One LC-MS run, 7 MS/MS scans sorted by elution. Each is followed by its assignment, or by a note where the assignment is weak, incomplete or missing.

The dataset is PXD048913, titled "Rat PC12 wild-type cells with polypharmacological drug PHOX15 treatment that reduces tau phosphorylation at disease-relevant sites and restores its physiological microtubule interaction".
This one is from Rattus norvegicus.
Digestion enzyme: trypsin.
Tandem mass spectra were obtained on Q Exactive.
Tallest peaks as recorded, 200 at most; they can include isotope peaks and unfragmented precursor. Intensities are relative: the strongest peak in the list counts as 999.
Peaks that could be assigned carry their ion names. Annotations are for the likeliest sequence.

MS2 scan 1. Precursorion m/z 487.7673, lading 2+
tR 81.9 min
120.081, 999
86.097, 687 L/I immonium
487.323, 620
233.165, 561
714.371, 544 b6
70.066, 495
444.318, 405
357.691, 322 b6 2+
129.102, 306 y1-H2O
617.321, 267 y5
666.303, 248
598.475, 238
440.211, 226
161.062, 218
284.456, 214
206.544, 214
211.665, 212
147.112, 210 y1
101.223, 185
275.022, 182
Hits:
1. KTQENINK: 40%
2. something unlisted: 60%

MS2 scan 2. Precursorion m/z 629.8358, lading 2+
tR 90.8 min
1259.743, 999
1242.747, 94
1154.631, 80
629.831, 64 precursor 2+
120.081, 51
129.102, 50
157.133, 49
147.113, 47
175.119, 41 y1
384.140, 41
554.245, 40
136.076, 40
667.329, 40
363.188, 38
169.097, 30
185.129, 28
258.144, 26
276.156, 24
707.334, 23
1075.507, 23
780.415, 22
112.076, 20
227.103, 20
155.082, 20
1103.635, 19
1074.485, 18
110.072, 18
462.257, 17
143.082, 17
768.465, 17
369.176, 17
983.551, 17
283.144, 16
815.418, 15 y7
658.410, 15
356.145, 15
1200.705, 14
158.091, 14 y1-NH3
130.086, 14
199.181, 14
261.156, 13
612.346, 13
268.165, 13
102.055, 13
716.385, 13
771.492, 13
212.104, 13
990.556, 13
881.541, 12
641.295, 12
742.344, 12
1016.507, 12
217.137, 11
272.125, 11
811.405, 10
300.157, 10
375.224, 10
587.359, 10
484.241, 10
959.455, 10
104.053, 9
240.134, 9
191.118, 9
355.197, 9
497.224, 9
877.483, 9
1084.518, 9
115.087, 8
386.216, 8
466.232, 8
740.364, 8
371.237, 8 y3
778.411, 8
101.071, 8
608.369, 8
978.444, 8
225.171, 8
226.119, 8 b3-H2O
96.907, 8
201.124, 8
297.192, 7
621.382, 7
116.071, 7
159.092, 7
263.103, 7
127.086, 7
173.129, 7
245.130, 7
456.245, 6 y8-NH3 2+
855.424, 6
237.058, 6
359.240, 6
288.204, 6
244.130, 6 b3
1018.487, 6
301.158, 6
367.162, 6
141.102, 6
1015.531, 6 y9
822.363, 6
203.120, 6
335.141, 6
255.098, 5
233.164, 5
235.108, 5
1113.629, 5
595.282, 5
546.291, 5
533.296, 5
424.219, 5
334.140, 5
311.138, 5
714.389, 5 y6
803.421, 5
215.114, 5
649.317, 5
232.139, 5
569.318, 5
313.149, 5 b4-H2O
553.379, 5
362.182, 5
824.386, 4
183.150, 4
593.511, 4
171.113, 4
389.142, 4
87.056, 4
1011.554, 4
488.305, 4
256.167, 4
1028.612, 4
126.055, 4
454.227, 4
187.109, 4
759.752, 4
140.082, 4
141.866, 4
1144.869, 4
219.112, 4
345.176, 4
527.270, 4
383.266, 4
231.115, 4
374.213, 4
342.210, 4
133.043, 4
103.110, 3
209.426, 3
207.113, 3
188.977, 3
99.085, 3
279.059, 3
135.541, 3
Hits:
1. SGVSITIDDPVR: 35%
2. LHM(ox)LREVSEK isolated at M+1: 35%
3. something unlisted: 30%
The evidence is split between these peptides.

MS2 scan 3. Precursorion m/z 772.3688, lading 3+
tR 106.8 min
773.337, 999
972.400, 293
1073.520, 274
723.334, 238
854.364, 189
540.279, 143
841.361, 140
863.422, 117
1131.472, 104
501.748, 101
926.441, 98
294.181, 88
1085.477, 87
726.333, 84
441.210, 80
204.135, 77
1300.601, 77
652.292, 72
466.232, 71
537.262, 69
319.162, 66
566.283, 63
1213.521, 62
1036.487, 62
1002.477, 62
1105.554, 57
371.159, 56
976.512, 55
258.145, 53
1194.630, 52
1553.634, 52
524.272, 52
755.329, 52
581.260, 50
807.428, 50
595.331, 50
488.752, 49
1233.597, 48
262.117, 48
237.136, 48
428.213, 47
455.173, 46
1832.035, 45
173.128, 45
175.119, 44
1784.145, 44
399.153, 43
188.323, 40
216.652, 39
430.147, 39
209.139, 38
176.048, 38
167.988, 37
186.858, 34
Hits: not identified
A peptide near this m/z would explain some peaks: FPNRLNMEAINYMAADGDFK (3+), giving y2 = 294.181, y4 = 466.232, y5 = 581.260, y6 = 652.292, y7 = 723.334, b8 = 1002.477, b9 = 1073.520, y10 = 1131.472

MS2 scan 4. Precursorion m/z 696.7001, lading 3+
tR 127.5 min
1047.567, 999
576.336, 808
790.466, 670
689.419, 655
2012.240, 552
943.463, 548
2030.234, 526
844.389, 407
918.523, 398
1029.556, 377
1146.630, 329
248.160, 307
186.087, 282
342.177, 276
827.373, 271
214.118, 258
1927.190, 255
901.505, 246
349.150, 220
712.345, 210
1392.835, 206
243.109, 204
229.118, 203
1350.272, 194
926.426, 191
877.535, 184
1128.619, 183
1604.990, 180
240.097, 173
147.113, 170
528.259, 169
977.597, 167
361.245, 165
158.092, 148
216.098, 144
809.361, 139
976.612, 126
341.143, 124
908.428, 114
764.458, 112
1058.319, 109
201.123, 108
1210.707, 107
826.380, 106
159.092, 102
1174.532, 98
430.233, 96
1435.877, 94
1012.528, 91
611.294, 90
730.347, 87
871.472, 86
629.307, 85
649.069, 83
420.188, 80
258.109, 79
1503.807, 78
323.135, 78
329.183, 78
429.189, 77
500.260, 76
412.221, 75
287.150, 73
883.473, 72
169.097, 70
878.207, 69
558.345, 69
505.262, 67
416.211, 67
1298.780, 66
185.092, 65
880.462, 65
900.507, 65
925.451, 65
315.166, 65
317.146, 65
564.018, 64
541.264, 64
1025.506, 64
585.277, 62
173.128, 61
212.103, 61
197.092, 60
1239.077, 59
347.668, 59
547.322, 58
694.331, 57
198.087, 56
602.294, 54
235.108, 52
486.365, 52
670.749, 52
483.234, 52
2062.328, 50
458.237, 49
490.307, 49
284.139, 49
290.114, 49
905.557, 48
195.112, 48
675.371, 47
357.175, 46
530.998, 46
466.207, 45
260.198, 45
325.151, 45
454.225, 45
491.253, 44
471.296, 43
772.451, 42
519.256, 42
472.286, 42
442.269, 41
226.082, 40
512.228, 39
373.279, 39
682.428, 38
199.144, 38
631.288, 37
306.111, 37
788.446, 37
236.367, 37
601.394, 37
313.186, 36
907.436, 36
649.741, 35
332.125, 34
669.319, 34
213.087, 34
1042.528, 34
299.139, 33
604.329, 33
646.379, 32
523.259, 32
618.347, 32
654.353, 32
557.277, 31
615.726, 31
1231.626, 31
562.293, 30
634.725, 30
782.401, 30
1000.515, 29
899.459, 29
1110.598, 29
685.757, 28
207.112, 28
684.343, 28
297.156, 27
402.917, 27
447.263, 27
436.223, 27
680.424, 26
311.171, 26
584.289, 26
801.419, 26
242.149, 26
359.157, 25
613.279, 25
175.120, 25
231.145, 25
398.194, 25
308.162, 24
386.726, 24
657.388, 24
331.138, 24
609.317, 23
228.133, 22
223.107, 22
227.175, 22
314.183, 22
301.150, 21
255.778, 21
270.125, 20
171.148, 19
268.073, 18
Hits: no confident match
A peptide near this m/z would explain some peaks: VNQWTTNVVEQTLSQLTK (3+), giving y1 = 147.113, b2 = 214.118, y2 = 248.160, b3 = 342.177, y3 = 361.245, b4 = 528.259, y5 = 576.336, b5 = 629.307, y6 = 689.419, b6 = 730.347, y7 = 790.466, b7 = 844.389, y8 = 918.523, b8 = 943.463, b9 = 1042.528, y9 = 1047.567, y10 = 1146.630

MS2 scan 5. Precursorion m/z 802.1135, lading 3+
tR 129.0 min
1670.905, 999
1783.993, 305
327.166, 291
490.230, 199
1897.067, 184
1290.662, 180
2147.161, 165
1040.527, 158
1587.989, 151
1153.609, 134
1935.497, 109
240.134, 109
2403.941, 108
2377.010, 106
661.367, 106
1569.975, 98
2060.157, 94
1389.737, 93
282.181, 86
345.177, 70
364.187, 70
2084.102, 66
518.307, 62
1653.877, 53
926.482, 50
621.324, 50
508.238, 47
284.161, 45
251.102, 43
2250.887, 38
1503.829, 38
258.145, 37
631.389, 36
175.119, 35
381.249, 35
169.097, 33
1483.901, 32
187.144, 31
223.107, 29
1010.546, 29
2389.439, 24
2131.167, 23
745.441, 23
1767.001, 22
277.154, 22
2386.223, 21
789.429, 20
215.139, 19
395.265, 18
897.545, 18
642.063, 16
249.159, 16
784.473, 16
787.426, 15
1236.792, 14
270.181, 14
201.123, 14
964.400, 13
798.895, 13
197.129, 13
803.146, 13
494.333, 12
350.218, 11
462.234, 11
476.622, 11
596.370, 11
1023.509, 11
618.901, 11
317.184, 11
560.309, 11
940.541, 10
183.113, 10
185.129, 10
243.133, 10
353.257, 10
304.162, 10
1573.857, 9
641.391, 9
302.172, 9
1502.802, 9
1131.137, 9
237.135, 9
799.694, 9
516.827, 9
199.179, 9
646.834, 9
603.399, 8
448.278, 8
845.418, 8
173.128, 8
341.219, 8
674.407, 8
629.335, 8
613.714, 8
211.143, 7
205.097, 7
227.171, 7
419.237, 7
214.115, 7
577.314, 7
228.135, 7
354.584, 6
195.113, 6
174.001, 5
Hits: unidentified

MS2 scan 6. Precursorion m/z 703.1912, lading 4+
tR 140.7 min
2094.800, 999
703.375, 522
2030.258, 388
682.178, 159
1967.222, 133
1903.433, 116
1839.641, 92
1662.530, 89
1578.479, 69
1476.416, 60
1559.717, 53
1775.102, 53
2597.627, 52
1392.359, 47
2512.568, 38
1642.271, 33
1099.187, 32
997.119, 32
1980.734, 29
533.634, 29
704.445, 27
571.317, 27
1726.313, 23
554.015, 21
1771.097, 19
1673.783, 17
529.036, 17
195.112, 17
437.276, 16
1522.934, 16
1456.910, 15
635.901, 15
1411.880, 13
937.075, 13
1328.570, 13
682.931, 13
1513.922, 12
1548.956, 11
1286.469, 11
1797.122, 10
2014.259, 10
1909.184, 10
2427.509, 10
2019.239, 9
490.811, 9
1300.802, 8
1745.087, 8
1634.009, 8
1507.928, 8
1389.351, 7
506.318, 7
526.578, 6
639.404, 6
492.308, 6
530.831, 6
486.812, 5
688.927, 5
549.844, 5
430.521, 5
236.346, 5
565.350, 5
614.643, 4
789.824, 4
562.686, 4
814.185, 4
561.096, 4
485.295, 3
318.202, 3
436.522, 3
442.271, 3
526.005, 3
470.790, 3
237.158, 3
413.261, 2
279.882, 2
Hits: no reliable match

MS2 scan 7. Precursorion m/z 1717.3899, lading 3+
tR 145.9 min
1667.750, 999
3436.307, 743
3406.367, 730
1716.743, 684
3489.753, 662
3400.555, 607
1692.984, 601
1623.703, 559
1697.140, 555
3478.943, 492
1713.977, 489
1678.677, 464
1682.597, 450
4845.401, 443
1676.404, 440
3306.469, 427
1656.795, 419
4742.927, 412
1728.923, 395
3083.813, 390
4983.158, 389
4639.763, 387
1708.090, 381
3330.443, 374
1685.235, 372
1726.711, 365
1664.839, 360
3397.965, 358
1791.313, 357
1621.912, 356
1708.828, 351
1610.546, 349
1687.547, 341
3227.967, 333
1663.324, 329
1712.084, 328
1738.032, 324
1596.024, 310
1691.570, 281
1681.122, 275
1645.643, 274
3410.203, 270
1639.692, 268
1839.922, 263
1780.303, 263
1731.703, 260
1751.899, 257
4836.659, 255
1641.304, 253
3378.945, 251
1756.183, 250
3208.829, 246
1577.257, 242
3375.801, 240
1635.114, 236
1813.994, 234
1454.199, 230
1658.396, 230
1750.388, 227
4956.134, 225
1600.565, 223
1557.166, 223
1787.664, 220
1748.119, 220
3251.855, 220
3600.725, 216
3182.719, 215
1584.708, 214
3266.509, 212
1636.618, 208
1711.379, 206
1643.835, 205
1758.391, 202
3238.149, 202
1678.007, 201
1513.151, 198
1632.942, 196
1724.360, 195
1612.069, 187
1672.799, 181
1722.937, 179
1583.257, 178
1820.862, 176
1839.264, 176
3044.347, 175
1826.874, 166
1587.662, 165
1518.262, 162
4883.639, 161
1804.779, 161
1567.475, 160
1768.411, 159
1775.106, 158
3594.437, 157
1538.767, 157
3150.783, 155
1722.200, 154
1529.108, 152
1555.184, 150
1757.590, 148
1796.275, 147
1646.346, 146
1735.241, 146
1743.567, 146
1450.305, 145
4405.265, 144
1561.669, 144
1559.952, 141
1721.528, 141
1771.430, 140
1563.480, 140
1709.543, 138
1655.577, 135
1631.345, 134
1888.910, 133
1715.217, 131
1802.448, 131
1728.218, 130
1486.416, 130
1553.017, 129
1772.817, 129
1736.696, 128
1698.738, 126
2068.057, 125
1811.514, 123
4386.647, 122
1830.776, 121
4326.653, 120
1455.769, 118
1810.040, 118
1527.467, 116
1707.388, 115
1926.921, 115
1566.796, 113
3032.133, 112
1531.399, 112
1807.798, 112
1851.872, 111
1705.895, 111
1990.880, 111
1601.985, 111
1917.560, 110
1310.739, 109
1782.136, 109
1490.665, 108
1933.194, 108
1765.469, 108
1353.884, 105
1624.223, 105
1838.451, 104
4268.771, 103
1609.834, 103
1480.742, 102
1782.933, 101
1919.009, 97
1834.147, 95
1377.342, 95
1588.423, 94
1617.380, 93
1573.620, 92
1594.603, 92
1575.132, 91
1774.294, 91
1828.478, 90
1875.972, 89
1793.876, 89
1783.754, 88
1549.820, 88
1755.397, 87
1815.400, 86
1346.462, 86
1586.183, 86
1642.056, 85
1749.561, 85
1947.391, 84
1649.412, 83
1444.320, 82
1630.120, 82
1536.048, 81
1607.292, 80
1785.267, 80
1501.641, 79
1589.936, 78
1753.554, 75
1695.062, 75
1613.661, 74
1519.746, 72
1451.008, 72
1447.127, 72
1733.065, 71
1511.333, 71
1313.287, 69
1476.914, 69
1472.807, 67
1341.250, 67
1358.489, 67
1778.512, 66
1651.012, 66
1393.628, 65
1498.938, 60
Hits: unidentified